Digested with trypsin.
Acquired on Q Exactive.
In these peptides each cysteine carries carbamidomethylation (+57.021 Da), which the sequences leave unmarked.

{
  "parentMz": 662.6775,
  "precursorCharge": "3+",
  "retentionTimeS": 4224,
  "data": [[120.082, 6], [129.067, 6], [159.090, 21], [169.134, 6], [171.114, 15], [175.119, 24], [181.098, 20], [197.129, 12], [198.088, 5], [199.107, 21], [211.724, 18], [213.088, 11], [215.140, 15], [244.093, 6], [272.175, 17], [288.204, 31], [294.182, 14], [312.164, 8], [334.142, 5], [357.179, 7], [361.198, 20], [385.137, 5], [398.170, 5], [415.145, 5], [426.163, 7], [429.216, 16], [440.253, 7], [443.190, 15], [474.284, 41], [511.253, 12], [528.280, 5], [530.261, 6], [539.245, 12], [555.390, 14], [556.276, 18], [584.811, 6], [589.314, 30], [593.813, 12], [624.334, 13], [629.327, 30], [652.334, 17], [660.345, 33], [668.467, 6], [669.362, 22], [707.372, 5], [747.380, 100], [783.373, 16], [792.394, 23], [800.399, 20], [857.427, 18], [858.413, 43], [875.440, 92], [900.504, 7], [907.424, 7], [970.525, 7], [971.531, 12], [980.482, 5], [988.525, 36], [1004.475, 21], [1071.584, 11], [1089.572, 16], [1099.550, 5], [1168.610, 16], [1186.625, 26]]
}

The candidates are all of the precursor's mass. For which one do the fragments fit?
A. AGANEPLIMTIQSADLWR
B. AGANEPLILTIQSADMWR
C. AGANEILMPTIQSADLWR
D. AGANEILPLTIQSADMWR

C, sequence AGANEILMPTIQSADLWR.

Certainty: 99%
Identified fragments: 175.119 -> y1, 361.198 -> y2, 474.284 -> y3, 589.314 -> y4, 660.345 -> y5, 747.380 -> y6, 875.440 -> y7, 988.525 -> y8, 1089.572 -> y9, 1186.625 -> y10, 593.813 -> y10^2, 129.067 -> b2, 443.190 -> b5, 556.276 -> b6, 669.362 -> b7, 800.399 -> b8, 857.427 -> y7-18, 858.413 -> y7-17, 429.216 -> y7-18^2, 1168.610 -> y10-18, 584.811 -> y10-18^2, 707.372 -> y12-17^2, 426.163 -> b5-17, 539.245 -> b6-17, 652.334 -> b7-17, 783.373 -> b8-17, 980.482 -> b10-18, 528.280 -> a6, 171.114 -> internal PT-28, 181.098 -> internal PT-18, 197.129 -> internal TI-18, 199.107 -> internal PT, 215.140 -> internal TI, 244.093 -> internal NE, 357.179 -> internal NEI, 440.253 -> internal PTIQ, 159.090 -> imm W